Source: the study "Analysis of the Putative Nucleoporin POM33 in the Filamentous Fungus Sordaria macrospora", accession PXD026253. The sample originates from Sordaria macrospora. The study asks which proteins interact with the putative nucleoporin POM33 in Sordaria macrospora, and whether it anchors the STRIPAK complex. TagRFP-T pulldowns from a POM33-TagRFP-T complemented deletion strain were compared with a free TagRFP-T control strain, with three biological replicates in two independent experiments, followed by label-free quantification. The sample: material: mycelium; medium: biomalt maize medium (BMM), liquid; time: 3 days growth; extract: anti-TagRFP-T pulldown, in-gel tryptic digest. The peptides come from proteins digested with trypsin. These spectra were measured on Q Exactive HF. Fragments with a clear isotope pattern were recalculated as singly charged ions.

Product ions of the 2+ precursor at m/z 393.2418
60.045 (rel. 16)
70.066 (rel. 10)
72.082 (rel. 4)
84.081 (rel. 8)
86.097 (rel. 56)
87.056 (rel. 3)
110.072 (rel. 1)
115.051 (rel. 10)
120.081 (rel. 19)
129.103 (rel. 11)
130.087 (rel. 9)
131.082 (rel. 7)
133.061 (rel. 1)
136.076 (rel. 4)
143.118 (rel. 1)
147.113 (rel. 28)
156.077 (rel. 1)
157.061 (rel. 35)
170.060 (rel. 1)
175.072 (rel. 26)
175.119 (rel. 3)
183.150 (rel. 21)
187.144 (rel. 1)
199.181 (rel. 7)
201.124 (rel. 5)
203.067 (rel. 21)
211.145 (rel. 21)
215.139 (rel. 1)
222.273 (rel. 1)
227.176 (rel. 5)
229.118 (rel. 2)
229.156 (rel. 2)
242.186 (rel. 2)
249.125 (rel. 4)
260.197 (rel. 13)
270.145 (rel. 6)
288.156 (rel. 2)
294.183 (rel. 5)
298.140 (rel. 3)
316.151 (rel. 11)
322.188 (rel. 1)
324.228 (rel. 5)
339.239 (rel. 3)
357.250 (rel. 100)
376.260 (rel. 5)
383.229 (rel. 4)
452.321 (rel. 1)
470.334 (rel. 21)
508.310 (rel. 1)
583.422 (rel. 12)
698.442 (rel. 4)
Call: SDLLPLK
Reliability: 98%
Other possibilities: n/a
Mods: none
Chemical formula: C36H64N8O11
Calculated monoisotopic mass: 784.4695 Da
Error: -0.5 ppm
Cleavages seen: 6 of 6
Fragment ions:
y3+ 357.250
imm L/I 86.097
y1+ 147.113
a2+ 175.072
int LP 211.145
y4+ 470.334
b2+ 203.067
int LP-CO 183.150
a1+ 60.045
y2+ 260.197
y5+ 583.422
b3+ 316.151
y1-H2O+ 129.103
imm P 70.066
y1-NH3+ 130.087
imm K-NH3 84.081
int LL-CO 199.181
int DL-CO 201.124
int LLP 324.228
int LL 227.176
y6+ 698.442
y3-H2O+ 339.239
b3-H2O+ 298.140
int DL 229.118
a3+ 288.156
y2-H2O+ 242.186
y4-H2O+ 452.321